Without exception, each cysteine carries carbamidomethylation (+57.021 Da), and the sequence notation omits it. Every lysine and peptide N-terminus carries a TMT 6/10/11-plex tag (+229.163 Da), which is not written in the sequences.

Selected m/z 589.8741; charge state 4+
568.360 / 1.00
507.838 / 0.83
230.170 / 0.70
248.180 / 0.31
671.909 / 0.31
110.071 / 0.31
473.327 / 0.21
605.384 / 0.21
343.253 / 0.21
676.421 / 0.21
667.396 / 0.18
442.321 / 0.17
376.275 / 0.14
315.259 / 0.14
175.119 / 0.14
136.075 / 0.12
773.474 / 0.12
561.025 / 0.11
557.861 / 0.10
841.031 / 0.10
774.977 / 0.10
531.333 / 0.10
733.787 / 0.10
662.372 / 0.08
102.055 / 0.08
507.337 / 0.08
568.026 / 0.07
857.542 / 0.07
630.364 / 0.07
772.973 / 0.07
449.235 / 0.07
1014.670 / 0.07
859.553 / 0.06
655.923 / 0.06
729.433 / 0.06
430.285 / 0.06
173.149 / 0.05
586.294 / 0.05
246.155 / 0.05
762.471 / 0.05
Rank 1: IVYAPPKDPSKPK
ID confidence: 99%
PTMs: only the fixed ones; Theoretical neutral mass: 2355.4701 Da; Precursor error: -1.2 ppm; Matched intensity: 54%; Cleavages seen: 8 of 12; Source protein: Multidrug resistance-associated protein 1 (Abcc1, O35379); Protein positions: 275-287; Neutral mass: 2355.467 Da; Residues whose order the peaks leave open: P6-D8, P9-K11
Fragment ions: 507.838 y5^2, 230.170 tag ion, 671.909 b8^2, 473.327 y2, 605.384 b3, 343.253 b1, 676.421 b4, 667.396 internal PPKD, 442.321 b2, 376.275 y1, 315.259 a1, 136.075 Y immonium, 773.474 b5, 561.025 y9^3, 841.031 y9^2, 1014.670 y5

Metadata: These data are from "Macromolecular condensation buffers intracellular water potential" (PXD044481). Source species: Mus musculus. Experimental condition: material: primary lung fibroblasts; tmt channels: control, hypoosmotic, hyperosmotic, low temperature, high temperature (duplicates) mixed in one run. Proteolysis was carried out with trypsin. These are HCD spectra acquired on Q Exactive.